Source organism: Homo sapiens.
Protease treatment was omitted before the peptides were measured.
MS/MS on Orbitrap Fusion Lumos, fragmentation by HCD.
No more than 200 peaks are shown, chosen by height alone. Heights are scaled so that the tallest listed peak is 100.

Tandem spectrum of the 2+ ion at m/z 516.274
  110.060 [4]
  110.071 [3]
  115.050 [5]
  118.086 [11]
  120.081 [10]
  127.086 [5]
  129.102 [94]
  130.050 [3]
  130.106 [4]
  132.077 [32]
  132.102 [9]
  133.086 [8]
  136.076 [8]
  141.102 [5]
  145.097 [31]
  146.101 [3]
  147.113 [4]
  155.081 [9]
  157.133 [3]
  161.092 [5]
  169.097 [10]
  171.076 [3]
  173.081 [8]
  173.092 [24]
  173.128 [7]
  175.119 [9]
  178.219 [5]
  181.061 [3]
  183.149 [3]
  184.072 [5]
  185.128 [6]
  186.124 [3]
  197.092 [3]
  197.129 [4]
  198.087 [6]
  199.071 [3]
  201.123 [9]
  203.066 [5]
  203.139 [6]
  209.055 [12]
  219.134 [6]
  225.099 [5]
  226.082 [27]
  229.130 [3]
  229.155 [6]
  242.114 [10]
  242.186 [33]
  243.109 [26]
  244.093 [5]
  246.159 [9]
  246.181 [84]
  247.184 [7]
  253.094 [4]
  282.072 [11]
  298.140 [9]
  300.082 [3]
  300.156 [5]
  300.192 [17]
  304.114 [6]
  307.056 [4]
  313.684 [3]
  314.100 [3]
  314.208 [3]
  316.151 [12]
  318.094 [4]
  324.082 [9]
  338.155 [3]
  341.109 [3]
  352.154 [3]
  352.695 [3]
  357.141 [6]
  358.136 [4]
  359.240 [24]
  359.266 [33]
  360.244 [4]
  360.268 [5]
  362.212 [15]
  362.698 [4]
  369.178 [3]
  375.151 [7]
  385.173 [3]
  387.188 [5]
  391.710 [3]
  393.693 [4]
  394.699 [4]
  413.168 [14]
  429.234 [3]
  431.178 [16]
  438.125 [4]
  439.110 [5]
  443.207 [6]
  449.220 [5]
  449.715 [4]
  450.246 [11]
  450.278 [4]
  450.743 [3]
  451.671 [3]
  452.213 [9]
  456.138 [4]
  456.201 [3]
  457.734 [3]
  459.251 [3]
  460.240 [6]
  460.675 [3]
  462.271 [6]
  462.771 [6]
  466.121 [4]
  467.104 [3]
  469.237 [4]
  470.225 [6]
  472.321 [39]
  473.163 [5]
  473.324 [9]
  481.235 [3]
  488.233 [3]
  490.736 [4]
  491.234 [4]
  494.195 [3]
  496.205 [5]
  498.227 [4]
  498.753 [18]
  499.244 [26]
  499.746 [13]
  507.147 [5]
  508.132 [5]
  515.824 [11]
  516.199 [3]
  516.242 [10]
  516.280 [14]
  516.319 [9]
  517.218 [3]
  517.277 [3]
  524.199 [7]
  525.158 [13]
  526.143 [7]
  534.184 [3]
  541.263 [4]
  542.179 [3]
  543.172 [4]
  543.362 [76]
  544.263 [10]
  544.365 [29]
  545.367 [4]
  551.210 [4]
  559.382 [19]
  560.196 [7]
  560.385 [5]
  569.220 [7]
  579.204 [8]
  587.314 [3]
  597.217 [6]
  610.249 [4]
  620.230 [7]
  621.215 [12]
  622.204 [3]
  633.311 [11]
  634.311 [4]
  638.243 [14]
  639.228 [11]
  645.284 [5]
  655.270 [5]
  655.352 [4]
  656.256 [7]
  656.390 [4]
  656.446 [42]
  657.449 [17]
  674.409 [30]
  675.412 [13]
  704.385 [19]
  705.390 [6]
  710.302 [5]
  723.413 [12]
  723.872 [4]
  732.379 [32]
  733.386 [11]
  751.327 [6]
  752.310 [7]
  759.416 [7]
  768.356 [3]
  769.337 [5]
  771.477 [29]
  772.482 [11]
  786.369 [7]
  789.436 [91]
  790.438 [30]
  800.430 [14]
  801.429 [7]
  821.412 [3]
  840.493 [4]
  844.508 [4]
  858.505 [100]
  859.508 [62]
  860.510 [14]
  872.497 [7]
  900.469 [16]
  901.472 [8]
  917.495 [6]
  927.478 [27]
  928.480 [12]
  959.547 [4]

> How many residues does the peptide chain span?
It contains 9 residues.

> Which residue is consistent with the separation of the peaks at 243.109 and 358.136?
gap=115.027; residue=aspartate (D); residue mass=115.027

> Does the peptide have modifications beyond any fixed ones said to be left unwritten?
Nope.

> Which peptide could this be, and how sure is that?
* NQDDSILKV (99%)

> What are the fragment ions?
y1 = 118.086 | b2-H2O = 225.099 | b2-NH3 = 226.082 | y2-NH3 = 229.155 | b2 = 243.109 | y2 = 246.181 | y2 13C = 247.184 | int DSI-H2O = 298.140 | int DDS-H2O = 300.082 | int SIL = 314.208 | int DSI = 316.151 | int DDS = 318.094 | b3-NH3 = 341.109 | b3 = 358.136 | y3 = 359.266 | y3 13C = 360.268 | int DSIL = 429.234 | int DDSI = 431.178 | b8-NH3++ = 449.220 | y8-H2O++ = 450.246 | b4-NH3 = 456.138 | b8++ = 457.734 | y8++ = 459.251 | b4 = 473.163 | b5-H2O = 542.179 | b5-NH3 = 543.172 | y5 = 559.382 | b5 = 560.196 | y5 13C = 560.385 | b6-H2O = 655.270 | b6-NH3 = 656.256 | y6 = 674.409 | y6 13C = 675.412 | b7-H2O = 768.356 | b7-NH3 = 769.337 | b7 = 786.369 | y7 = 789.436 | y7 13C = 790.438 | y8-NH3 = 900.469 | y8-NH3 13C = 901.472 | y8 = 917.495

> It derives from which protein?
Tyrosine-protein kinase receptor UFO (AXL, P30530), residues 556 to 564.

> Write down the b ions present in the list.
b2, b3, b4, b5, b7 and b8.

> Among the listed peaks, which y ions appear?
y1, y2, y3, y5, y6, y7 and y8.

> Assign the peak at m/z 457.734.
The peak at m/z 457.734 is the ion b8++, which here means the first 8 residues (NQDDSILK), charge 2+.